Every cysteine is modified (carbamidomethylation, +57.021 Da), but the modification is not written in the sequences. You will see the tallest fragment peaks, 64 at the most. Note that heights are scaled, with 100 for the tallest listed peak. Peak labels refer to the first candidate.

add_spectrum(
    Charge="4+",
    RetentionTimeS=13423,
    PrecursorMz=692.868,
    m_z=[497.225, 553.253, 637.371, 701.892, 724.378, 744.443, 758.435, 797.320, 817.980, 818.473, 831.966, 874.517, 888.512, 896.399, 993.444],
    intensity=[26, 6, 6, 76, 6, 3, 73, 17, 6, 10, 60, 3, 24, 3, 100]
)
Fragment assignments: [(553.253, "y4"), (797.320, "y6 +ED"), (896.399, "y7 +V"), (993.444, "y8 +P"), (497.225, "y8²⁺"), (637.371, "b12²⁺"), (701.892, "b13²⁺ +E"), (758.435, "b14²⁺ +L"), (831.966, "b15²⁺ +F"), (888.512, "b16²⁺ +L")]
Ranked matches:
- RGDLSRPLLPPAELFLPVEDCFAR 0.90
PTMs: only the fixed ones
Elemental formula: C125H198N34O35S
Theoretical neutral mass: 2767.4480 Da
Explained intensity: 93%
Bonds covered: 8 of 23
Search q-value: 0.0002
Taxon: Pseudomonas putida
Precursor neutral mass: 2767.443 Da

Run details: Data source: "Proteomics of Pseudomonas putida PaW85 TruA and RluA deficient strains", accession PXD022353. The sample under study is from Pseudomonas putida KT2440. Sample conditions: strain: PaW85 (KT2440 isogenic); material: whole cells; genotype: rluA deletion; medium: M9 glucose + casamino acids; time: mid-log phase. Digestion enzyme: trypsin. Instrument | LTQ Orbitrap XL.